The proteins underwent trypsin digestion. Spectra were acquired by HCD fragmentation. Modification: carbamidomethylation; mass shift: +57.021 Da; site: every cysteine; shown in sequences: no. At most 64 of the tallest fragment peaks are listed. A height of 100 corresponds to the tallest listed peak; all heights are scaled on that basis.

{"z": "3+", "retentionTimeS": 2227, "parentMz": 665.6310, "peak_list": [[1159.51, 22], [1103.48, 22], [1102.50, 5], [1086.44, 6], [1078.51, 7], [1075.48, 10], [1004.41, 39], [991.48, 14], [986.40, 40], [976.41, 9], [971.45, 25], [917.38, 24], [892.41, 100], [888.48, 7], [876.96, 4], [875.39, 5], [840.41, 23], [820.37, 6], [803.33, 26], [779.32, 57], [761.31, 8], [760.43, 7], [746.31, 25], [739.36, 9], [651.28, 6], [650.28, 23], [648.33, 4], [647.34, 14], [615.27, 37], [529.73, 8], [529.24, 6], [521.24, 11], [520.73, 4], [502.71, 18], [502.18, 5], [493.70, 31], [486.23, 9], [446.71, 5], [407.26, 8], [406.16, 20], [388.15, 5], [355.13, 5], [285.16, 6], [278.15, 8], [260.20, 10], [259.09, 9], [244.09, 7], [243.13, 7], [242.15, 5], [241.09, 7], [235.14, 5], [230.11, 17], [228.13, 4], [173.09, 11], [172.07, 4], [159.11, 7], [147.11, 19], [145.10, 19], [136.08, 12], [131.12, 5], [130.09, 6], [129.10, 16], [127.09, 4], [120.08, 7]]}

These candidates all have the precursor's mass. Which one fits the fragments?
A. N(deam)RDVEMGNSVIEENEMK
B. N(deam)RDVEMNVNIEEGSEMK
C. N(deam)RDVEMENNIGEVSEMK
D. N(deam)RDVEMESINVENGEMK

Answer: A (N(deam)RDVEMGNSVIEENEMK). The number of matched b and y ions is 17 for A, 5 for B, 5 for C and 6 for D.

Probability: 0.98
Peak annotations: 129.10 = y1-H2O | 130.09 = y1-NH3 | 147.11 = y1 | 172.07 = internal GN | 243.13 = internal IE | 244.09 = internal EN | 259.09 = internal EE | 278.15 = y2 | 446.71 = y7^2+ | 486.23 = b4 | 493.70 = b9-H2O^2+ | 502.18 = internal EENE | 502.71 = b9^2+ | 521.24 = y4 | 615.27 = b5 | 650.28 = y5 | 746.31 = b6 | 761.31 = y6-H2O | 779.32 = y6 | 803.33 = b7 | 892.41 = y7 | 917.38 = b8 | 976.41 = a9 | 986.40 = b9-H2O | 991.48 = y8 | 1004.41 = b9 | 1075.48 = a10 | 1078.51 = y9 | 1086.44 = b10-NH3 | 1103.48 = b10